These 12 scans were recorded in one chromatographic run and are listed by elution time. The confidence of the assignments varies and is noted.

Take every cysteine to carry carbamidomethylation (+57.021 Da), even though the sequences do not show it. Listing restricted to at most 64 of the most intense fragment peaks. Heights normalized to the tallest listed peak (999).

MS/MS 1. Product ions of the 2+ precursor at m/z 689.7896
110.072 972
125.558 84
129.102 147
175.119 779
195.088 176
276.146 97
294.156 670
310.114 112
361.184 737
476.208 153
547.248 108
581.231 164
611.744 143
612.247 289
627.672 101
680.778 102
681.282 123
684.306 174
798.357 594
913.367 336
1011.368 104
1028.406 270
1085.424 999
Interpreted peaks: 175.119: y1+, 361.184: y3+, 476.208: y4+, 547.248: y5+, 684.306: y6+, 798.357: y7+, 913.367: y8+, 1028.406: y9+, 1085.424: y10+, 611.744: y11++, 294.156: b3+, 581.231: b6+, 1011.368: y9-NH3+, 276.146: b3-H2O+, 129.102: a2+, 680.778: prec-H2O++, 681.282: prec-NH3++, 195.088: internal-GH, 310.114: internal-HGD, 110.072: immonium H
Best match: VGHGDDNHADADR, 99%
Backbone bonds with an ion: 10 of 12 | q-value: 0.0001 | Residues the ladder does not order: V1-G2, A11-D12

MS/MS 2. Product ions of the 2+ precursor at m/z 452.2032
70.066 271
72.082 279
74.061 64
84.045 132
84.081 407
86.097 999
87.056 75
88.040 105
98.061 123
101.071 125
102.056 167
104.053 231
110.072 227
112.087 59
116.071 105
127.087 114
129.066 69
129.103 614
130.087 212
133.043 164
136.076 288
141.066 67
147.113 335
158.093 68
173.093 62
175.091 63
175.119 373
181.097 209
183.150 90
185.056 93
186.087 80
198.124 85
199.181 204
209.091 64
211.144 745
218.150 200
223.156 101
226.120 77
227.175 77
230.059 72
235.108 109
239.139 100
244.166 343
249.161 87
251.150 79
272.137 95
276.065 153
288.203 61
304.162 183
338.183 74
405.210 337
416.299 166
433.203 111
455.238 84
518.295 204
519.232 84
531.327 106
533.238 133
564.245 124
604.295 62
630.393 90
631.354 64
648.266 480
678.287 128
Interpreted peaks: no assignments
Best match: no reliable match

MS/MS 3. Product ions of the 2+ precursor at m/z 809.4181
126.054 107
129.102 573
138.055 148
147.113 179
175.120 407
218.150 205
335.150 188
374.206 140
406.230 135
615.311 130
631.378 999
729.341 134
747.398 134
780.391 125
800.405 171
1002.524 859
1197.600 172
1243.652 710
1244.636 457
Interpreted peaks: no assignments
Best match: not identified

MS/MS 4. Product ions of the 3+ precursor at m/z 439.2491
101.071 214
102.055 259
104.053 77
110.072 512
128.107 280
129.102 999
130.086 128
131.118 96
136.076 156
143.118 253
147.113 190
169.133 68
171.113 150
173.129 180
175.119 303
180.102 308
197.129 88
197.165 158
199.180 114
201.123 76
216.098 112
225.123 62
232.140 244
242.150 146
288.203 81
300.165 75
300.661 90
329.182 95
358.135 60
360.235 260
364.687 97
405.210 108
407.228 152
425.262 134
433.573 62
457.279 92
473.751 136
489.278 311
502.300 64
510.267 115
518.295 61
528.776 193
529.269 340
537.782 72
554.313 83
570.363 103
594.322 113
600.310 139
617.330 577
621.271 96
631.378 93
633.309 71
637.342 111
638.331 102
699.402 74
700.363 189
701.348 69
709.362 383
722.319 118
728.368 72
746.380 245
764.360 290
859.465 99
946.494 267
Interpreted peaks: 175.119: y1+, 232.140: y2+, 360.235: y3+, 489.278: y4+, 617.330: y5+, 746.380: y6+, 859.465: y7+, 946.494: y8+, 473.751: y8++, 537.782: y9++, 594.322: y10++, 457.279: b4+, 570.363: b5+, 699.402: b6+, 600.310: y5-NH3+, 300.165: y5-H2O++, 300.661: y5-NH3++, 728.368: y6-H2O+, 364.687: y6-H2O++, 528.776: y9-H2O++, 529.269: y9-NH3++, 433.573: prec-NH3+++, 329.182: internal-LQS, 101.071: immonium Q, 102.055: immonium E
Best match: KLQSLEQEKGR, 99%
Backbone bonds with an ion: 10 of 10 | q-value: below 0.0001 | Residues the ladder does not order: none

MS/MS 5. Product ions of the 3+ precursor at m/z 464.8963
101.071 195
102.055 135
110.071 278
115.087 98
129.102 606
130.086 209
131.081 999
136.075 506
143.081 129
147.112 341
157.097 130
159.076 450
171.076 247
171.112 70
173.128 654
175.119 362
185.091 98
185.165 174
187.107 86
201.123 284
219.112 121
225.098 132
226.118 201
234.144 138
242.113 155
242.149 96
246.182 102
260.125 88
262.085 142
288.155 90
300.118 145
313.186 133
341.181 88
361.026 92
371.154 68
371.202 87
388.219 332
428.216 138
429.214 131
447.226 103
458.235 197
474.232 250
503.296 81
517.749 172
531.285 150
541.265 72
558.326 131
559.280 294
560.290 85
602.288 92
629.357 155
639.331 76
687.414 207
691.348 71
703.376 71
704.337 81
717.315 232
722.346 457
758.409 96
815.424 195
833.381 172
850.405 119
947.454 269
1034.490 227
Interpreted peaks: 147.112: y1+, 234.144: y2+, 371.202: y3+, 458.235: y4+, 559.280: y5+, 722.346: y6+, 850.405: y7+, 947.454: y8+, 474.232: y8++, 1034.490: y9+, 517.749: y9++, 159.076: b2+, 260.125: b3+, 129.102: y1-H2O+, 130.086: y1-NH3+, 704.337: y6-H2O+, 833.381: y7-NH3+, 242.113: b3-H2O+, 341.181: b4-H2O+, 428.216: b5-H2O+, 131.081: a2+, 157.097: internal-SP-CO, 173.128: internal-TV-CO, 185.091: internal-SP, 187.107: internal-VS, 201.123: internal-TV, 225.098: internal-SH, 226.118: internal-PQ, 288.155: internal-TVS, 101.071: immonium Q, 110.071: immonium H, 136.075: immonium Y
Best match: SATVSPQYTSHSK, 99%
Backbone bonds with an ion: 11 of 12 | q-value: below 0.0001 | Residues the ladder does not order: S1-A2

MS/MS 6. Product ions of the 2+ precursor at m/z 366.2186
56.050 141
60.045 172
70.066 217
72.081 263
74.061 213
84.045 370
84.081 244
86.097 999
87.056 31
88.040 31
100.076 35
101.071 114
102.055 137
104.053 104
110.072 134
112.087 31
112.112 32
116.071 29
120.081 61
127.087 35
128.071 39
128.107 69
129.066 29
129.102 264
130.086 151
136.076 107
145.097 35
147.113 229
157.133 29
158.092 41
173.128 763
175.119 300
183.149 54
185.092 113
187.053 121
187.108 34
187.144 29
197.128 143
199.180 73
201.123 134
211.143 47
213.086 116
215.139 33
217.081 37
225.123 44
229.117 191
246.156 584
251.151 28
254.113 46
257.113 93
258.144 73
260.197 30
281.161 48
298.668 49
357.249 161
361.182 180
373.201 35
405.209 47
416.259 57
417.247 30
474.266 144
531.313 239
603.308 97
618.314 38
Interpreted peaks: 147.113: y1+, 260.197: y2+, 357.249: y3+, 531.313: y5+, 201.123: b2+, 129.102: y1-H2O+, 130.086: y1-NH3+, 74.061: a1+, 173.128: a2+, 60.045: immonium S, 70.066: immonium P, 72.081: immonium V, 84.081: immonium K-NH3, 86.097: immonium L/I
Best match: TVSSPIK, 80%

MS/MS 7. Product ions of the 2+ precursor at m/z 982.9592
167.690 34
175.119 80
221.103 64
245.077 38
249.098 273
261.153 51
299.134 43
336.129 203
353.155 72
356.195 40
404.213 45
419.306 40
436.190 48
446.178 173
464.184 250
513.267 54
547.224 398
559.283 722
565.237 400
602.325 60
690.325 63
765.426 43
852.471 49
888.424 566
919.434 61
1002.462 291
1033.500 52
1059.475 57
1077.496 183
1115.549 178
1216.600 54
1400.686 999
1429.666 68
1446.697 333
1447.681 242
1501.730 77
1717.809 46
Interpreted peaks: 175.119: y1+, 559.283: y5+, 690.325: y6+, 888.424: y8+, 1002.462: y9+, 1115.549: y10+, 1216.600: y11+, 1400.686: y13+, 1501.730: y14+, 249.098: b2+, 336.129: b3+, 464.184: b4+, 565.237: b5+, 1077.496: b10+, 446.178: b4-H2O+, 547.224: b5-H2O+, 1059.475: b10-H2O+, 221.103: a2+, 436.190: a4+, 353.155: internal-HSQ, 513.267: internal-PSTLN
Best match: [Gln->pyro-Glu]-QHSQTPSTLNPTMPASER, 99%
Backbone bonds with an ion: 11 of 17 | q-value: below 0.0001 | Residues the ladder does not order: Q1-H2, P6-S7, P11-T12, P14-E17

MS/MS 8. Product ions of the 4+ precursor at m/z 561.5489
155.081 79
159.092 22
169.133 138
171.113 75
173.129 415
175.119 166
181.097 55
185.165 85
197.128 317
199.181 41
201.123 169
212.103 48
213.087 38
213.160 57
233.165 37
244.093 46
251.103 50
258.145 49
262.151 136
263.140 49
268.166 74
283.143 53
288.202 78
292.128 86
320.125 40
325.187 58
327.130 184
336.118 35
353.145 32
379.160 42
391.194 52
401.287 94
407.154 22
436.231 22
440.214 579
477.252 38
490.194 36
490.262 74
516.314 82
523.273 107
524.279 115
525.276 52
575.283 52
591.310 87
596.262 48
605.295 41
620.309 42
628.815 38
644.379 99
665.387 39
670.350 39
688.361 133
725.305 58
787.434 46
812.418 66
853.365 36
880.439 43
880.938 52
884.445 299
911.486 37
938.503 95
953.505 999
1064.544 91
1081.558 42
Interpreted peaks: 175.119: y1+, 262.151: y2+, 391.194: y3+, 490.262: y4+, 591.310: y5+, 688.361: y6+, 787.434: y7+, 880.439: y15++, 201.123: b2+, 670.350: y6-H2O+, 884.445: y8-H2O+, 173.129: a2+, 258.145: internal-GLS, 880.938: y15++ 13C
Best match: SLLGLSEEKRPMDVPTVESR, 90%
Backbone bonds with an ion: 9 of 19 | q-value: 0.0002 | Residues the ladder does not order: S1-L2, L3-L5, S6-D13

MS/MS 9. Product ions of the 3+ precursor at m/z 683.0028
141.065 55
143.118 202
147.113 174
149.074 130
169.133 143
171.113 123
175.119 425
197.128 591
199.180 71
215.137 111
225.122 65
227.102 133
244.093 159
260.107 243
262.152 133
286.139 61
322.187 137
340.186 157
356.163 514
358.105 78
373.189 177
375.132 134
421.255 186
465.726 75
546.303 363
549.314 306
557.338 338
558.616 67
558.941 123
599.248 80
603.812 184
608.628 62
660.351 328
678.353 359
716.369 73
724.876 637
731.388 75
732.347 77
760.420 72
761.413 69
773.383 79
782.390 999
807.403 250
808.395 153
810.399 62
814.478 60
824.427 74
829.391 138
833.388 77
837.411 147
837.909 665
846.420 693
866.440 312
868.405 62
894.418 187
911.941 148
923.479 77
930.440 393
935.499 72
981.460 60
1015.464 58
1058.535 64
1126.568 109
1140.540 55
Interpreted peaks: 175.119: y1+, 322.187: y2+, 421.255: y3+, 549.314: y4+, 678.353: y5+, 807.403: y6+, 935.499: y7+, 546.303: y8++, 603.812: y9++, 660.351: y10++, 724.876: y11++, 782.390: y12++, 846.420: y13++, 911.941: y14++, 225.122: b2+, 356.163: b3+, 599.248: b5+, 716.369: y11-NH3++, 773.383: y12-H2O++, 837.411: y13-H2O++, 837.909: y13-NH3++, 197.128: a2+, 244.093: internal-QD, 260.107: internal-MQ, 373.189: internal-LMQ, 375.132: internal-MQD
Best match: [Gln->pyro-Glu]-QLMQDELDRKEEQVFR, 99%
Backbone bonds with an ion: 14 of 15 | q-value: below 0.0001 | Residues the ladder does not order: Q1-L2

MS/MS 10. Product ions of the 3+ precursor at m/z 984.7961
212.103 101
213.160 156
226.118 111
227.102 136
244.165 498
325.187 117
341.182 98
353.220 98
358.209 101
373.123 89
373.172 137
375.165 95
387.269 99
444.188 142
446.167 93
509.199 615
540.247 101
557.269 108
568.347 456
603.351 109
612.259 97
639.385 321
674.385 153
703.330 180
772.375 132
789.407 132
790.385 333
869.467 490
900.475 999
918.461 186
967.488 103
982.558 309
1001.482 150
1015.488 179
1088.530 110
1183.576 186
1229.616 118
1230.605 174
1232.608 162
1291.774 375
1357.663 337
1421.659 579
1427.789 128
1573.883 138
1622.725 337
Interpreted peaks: 387.269: y3+, 603.351: y5+, 674.385: y6+, 789.407: y7+, 918.461: y8+, 1421.659: y13+, 1622.725: y16+, 212.103: b2+, 375.165: b3+, 703.330: b7+, 790.385: b8+, 1015.488: b11+, 1183.576: b13+, 1088.530: y10-CH4SO+, 1357.663: y13-CH4SO+, 444.188: b4-H2O+, 557.269: b5-H2O+, 772.375: b8-H2O+, 226.118: internal-PAG
Best match: NPYSLGASPAGPAFGGSPATSM[Oxidation]EDASEVIR, 90%
Backbone bonds with an ion: 13 of 29 | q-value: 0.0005 | Residues the ladder does not order: N1-P2, S4-A7, P9-G11, P12-A13, G15-S17, P18-M22, S26-E27, V28-R30

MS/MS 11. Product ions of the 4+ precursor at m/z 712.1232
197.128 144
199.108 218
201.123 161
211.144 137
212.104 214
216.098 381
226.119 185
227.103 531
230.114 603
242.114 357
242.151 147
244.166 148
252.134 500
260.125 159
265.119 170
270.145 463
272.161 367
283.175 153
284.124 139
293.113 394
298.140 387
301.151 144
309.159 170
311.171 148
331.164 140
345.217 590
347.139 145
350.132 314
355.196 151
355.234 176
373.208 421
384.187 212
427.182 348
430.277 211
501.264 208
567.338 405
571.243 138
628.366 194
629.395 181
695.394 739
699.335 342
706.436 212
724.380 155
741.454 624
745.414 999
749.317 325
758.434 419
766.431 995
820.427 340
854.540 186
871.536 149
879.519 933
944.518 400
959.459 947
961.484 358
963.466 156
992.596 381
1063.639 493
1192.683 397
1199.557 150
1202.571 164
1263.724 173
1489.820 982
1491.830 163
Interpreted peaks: 430.277: y4+, 567.338: y5+, 695.394: y6+, 766.431: y7+, 879.519: y8+, 992.596: y9+, 1063.639: y10+, 1192.683: y11+, 1263.724: y12+, 1489.820: y14+, 745.414: y14++, 230.114: b2+, 331.164: b3+, 501.264: b5+, 212.104: b2-H2O+, 384.187: b4-H2O+, 226.119: internal-GPA, 242.151: internal-AVA, 252.134: internal-PAT-H2O, 270.145: internal-PAT, 272.161: internal-TAV, 284.124: internal-EGP, 298.140: internal-PEA, 301.151: internal-QTA, 427.182: internal-PEAE
Best match: TQTAVASEEGPATLPEAEALLAQHAALR, 90%
Backbone bonds with an ion: 13 of 27 | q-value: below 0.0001 | Residues the ladder does not order: T1-Q2, A4-V5, A6-L14, P15-E16, A25-R28

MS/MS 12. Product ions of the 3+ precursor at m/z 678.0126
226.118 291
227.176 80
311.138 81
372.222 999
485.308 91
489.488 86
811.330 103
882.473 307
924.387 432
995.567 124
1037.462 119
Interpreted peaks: 372.222: y3+, 485.308: y4+, 882.473: y7+, 995.567: y8+, 924.387: b7+, 1037.462: b8+, 226.118: internal-PQ, 227.176: internal-LL, 311.138: internal-YF
Best match: LPCYFENLLSYFLPQK, 90%
Backbone bonds with an ion: 5 of 15 | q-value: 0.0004 | Residues the ladder does not order: L1-N7, S10-F12, P14-K16

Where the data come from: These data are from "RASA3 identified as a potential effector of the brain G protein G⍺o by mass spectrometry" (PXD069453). The biological material was derived from Mus musculus. Recorded for this sample: material: whole brain lysate immunoprecipitate; treatment: anti-Gαo IP, GDP; dose: 100 µM nucleotide; extract: gel plug in-gel tryptic digest. Protein cleavage by trypsin. Instrument: Q Exactive Plus.